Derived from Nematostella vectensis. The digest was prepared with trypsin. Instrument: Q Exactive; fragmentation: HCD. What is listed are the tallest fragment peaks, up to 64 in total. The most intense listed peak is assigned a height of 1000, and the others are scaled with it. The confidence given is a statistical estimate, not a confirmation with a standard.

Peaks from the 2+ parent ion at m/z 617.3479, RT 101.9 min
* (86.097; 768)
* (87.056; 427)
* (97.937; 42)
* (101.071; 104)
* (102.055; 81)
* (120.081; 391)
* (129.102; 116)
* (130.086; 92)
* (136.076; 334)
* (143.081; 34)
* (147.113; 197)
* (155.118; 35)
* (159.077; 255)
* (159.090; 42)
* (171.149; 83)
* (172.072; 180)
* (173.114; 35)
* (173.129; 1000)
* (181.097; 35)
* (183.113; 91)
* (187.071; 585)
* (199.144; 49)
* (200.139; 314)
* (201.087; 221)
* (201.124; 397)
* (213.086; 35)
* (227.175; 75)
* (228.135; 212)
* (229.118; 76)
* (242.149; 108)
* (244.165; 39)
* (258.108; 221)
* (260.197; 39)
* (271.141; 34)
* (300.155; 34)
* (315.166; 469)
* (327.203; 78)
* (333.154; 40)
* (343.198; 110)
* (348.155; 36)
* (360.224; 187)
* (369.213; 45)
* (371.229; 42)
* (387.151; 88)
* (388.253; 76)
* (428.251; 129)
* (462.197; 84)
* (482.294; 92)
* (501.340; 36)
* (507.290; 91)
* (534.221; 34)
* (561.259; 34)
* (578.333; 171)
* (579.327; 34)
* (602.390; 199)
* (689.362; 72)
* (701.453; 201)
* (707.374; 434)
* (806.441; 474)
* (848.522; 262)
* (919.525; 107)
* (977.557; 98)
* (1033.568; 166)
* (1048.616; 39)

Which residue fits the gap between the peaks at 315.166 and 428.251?
The separation is 113.085, consistent with leucine or isoleucine (L/I) at residue mass 113.084.

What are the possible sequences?
SLNLVEAFNVK, 99%

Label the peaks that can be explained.
mz,ion
173.13,a2
86.10,imm L/I
806.44,y7
315.17,b3
707.37,y6
87.06,imm N
201.12,b2
120.08,imm F
200.14,internal LN-CO
201.09,internal EA
228.14,internal LN
147.11,y1
360.22,y3
578.33,y5
1033.57,y9
428.25,b4
129.10,y1-H2O
343.20,y3-NH3
919.53,y8
130.09,y1-NH3
183.11,b2-H2O
507.29,y4
462.20,internal EAFN
102.06,imm E
327.20,internal NLV
229.12,internal VE
689.36,y6-H2O
333.15,internal AFN
348.16,internal EAF
300.16,internal VEA
Looks chimeric with: DAAEFVTIQLK/2 at m/z 617.84, with b2 187.07, b3 258.11, y2 260.20, b4 387.15, y3 388.25, y4 501.34, b5 534.22, y5 602.39, y6 701.45, y7 848.52